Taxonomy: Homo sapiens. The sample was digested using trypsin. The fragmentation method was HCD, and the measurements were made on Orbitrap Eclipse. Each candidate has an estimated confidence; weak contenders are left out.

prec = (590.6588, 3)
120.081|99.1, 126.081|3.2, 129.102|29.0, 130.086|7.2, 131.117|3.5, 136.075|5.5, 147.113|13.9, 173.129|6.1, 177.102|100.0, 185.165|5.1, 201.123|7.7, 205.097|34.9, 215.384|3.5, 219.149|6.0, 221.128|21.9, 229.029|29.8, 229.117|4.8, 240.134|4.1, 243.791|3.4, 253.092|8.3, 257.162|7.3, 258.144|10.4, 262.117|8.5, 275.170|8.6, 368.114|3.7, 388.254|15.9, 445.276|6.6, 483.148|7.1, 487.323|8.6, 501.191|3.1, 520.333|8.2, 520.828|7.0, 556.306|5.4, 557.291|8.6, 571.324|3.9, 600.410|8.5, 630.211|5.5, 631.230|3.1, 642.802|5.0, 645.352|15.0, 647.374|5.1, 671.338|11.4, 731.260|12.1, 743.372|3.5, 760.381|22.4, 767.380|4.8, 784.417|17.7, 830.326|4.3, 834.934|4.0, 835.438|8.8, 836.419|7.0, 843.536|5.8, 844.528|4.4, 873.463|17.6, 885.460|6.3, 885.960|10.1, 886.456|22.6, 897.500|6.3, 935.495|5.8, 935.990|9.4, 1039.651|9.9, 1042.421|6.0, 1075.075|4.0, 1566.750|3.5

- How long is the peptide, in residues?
  16 amino acid residues.

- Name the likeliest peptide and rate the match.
  DLKAENLLLDAEANIK, 0.99

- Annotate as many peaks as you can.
  y1-H2O+ 129.102, y1-NH3+ 130.086, y1+ 147.113, a2+ 201.123, b2+ 229.117, y4+ 445.276, y5-H2O+ 556.306, b5+ 557.291, y6+ 645.352, b6+ 671.338, y7+ 760.381, b7+ 784.417, y8+ 873.463, b8+ 897.500

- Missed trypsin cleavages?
  Count: 1. Location: after K3.

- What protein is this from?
  MAP/microtubule affinity-regulating kinase 4 (MARK4, Q96L34), residues 181 to 196.

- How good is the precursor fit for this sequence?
  That is an error of -1.4 ppm, since the calculated m/z is 590.6596.

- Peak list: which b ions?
  b2, b5, b6, b7 and b8.